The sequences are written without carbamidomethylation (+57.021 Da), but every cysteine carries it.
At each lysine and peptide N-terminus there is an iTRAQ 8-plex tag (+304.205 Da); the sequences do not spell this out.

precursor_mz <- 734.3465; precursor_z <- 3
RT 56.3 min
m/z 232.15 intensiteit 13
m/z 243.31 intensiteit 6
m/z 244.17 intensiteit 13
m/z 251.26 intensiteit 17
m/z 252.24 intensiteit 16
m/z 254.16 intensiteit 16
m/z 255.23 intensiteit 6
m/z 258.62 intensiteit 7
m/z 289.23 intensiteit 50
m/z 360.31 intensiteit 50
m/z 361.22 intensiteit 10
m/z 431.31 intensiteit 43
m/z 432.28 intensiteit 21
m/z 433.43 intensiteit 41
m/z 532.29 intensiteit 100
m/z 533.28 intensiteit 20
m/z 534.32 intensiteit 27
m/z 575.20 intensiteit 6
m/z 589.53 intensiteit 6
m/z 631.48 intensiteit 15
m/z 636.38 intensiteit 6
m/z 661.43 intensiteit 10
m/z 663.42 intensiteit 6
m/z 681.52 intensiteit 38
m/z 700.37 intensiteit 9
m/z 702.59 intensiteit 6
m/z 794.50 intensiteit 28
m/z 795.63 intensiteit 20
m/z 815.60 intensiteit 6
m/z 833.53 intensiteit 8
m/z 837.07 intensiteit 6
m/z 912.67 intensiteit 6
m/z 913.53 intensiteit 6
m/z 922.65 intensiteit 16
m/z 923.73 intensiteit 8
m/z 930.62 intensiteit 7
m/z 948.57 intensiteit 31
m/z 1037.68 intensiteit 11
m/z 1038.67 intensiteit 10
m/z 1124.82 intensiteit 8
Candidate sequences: {"QTFLQDSEDDGETAAGGR": 0.99}
Elemental formula: C83[13C]7H141N26[15N]O37
Calculated mass: 2200.0187 Da
Precursor mass error: -0.5 ppm
Intensity explained: 75%
Bond coverage: 15 of 17
Protein match: Protein IMPACT (Impact, Q5GFD9)
Position in protein: 228-245
Precursor neutral mass: 2200.018 Da
Stretches of unproven order: D10-G11, G17-R18
Fragment assignments: 232.15: y2; 289.23: y3; 360.31: y4; 361.22: y4 isotope; 431.31: y5; 433.43: b1; 532.29: y6; 533.28: y6 isotope; 534.32: b2; 631.48: y13-H2O²⁺; 661.43: y7; 663.42: b3-H2O; 681.52: b3; 700.37: y8-H2O; 794.50: b4; 833.53: y9; 912.67: b14-H2O²⁺; 922.65: b5; 923.73: b5 isotope; 948.57: y10; 1037.68: b6; 1124.82: b7

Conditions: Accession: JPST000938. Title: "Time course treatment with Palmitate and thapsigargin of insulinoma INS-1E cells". Derived from Rattus rattus. Sample details: material: INS-1E insulinoma cells; strain: INS-1E. Proteins were proteolysed with trypsin. MS instrument: LTQ Orbitrap Velos | fragmentation: CID. Fragments were measured at unit resolution, so match them within 0.5 m/z.